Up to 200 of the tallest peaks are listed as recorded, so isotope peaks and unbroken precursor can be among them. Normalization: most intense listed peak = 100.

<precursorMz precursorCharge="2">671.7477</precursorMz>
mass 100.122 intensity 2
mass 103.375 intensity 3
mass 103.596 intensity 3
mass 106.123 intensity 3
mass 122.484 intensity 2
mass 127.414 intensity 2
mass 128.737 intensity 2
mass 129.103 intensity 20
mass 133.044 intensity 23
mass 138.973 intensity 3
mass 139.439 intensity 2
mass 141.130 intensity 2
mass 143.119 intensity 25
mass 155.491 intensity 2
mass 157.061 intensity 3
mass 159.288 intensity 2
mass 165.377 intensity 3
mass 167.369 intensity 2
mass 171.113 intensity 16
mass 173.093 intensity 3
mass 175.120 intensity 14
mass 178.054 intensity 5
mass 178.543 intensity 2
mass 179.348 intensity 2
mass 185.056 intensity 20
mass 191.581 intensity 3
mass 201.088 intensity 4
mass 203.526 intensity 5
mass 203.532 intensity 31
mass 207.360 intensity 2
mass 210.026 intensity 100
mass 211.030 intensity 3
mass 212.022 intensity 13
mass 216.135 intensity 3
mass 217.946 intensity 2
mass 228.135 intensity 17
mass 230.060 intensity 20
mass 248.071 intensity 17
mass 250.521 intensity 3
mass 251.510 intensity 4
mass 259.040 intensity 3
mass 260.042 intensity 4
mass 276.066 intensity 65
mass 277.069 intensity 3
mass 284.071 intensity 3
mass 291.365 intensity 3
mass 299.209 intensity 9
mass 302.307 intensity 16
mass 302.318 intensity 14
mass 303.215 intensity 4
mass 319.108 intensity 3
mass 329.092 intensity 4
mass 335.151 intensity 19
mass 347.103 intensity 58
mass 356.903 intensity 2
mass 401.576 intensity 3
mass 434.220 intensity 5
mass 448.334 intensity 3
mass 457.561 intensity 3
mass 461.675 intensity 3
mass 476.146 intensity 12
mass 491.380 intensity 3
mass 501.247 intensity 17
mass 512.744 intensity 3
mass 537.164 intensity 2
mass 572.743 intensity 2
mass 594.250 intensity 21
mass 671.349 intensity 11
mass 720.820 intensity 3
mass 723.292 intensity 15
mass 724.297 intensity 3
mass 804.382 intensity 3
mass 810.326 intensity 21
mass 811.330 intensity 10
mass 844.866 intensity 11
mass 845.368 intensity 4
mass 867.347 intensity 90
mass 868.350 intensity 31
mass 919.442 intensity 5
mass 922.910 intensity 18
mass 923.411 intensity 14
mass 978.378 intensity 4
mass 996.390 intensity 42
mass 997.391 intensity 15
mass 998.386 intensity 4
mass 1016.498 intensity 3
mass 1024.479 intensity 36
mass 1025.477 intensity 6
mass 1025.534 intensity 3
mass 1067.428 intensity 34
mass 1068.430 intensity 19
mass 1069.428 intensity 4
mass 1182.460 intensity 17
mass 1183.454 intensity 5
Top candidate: C[Carbamidomethyl]DAEGSEC[Carbamidomethyl]VC[Carbamidomethyl]R (high, 99%)
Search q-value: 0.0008 | Source protein: Complement component C7 (C7, Q29RQ1) | Residues: 782-792 | Protein's organism: Bos taurus | Precursor neutral mass: 1341.481 Da | Residues whose order the peaks leave open: none
Peak identities: 175.120: y1 +R, 335.151: y2 +C[Carbamidomethyl], 434.220: y3 +V, 594.250: y4 +C[Carbamidomethyl], 723.292: y5 +E, 810.326: y6 +S, 867.347: y7 +G, 996.390: y8 +E, 1067.428: y9 +A, 1182.460: y10 +D, 276.066: b2 +C[Carbamidomethyl]D, 347.103: b3 +A, 476.146: b4 +E, 978.378: y8-H2O, 329.092: b3-H2O, 133.044: a1, 248.071: a2, 319.108: a3, 173.093: int AE-CO, 201.088: int AE, 277.069: b2+i, 724.297: y5+i, 811.330: y6+i, 868.350: y7+i, 997.391: y8+i, 998.386: y8+2i, 1068.430: y9+i, 1069.428: y9+2i, 1183.454: y10+i

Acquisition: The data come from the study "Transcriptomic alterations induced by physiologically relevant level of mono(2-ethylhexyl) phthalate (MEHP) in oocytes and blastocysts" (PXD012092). The sample under study is from Bos taurus. Digestion protease: trypsin. The spectra were recorded on Q Exactive.